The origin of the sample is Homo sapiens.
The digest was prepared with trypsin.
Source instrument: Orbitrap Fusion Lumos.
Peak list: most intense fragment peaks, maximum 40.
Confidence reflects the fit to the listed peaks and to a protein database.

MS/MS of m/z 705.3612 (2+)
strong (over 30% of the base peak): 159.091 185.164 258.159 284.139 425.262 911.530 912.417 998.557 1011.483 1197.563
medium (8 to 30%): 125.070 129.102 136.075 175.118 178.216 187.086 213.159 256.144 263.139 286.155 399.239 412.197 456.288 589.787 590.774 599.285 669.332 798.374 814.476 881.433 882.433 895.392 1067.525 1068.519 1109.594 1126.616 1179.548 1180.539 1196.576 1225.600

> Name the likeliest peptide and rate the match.
LVWVNEEDHLR
Reliability: near certain

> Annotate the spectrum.
y1 +R	175.118
y3 +HL	425.262
y5 +ED	669.332
y6 +E	798.374
y7 +N	912.417
y8 +V	1011.483
y9 +W	1197.563
y9 2+	599.285
b2 +LV	213.159
b3 +W	399.239
y7-NH3	895.392
y9-H2O	1179.548
y9-NH3	1180.539
y9-NH3 2+	590.774
a2	185.164
VW-CO internal	258.159
VW internal	286.155
immonium W	159.091

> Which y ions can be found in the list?
y1, y3, y5, y6, y7, y8 and y9.